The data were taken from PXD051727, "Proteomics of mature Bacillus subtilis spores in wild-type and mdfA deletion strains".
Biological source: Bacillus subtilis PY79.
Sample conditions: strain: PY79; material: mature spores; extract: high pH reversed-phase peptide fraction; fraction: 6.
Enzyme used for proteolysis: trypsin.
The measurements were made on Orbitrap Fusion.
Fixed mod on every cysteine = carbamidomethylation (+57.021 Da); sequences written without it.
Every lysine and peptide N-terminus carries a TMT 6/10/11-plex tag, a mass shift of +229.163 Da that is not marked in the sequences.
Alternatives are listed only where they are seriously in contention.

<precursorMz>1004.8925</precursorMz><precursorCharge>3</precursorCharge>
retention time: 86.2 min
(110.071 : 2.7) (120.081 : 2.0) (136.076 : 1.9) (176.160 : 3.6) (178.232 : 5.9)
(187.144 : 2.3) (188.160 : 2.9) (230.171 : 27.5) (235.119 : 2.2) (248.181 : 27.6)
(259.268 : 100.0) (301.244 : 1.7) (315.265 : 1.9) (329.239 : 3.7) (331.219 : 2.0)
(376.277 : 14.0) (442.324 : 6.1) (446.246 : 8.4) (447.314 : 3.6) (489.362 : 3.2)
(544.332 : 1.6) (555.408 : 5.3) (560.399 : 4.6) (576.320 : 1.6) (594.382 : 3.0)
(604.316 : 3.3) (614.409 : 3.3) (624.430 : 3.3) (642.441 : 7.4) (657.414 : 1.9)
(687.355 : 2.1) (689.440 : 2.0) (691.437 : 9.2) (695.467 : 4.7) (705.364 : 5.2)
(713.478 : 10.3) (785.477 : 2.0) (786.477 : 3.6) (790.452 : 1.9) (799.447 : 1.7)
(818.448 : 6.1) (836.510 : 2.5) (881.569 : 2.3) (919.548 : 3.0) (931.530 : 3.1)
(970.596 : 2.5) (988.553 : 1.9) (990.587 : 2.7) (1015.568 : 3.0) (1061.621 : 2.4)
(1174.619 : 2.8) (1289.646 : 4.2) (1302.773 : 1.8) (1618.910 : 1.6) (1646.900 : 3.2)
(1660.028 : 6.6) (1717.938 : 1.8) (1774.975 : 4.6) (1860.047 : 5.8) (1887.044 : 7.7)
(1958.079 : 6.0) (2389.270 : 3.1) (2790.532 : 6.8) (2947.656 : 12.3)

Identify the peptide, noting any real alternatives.
TDGTTILGADDKAGLAAM[Oxidation]FEAIK
Confidence in the match: almost certain, 99%

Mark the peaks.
[(376.277, "y1"), (489.362, "y2"), (560.399, "y3"), (689.440, "y4"), (836.510, "y5"), (331.219, "b1"), (446.246, "b2"), (604.316, "b4"), (705.364, "b5"), (818.448, "b6"), (931.530, "b7"), (988.553, "b8"), (1174.619, "b10"), (1289.646, "b11"), (1646.900, "b12"), (1717.938, "b13"), (1774.975, "b14"), (1015.568, "b17^2+"), (919.548, "y6-CH4SO"), (990.587, "y7-CH4SO"), (1061.621, "y8-CH4SO"), (1302.773, "y11-CH4SO"), (1660.028, "y12-CH4SO"), (687.355, "b5-H2O"), (2389.270, "b20-CH4SO"), (576.320, "a4"), (790.452, "a6"), (1618.910, "a12"), (544.332, "internal DKA"), (120.081, "immonium F"), (230.171, "whole tag")]

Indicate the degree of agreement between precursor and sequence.
Expected m/z 1004.8892; deviation +3.3 ppm.

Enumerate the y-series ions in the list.
y1, y2, y3, y4 and y5.

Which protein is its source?
Uncharacterized protein YqjE (yqjE, P54542), residues 97 to 119.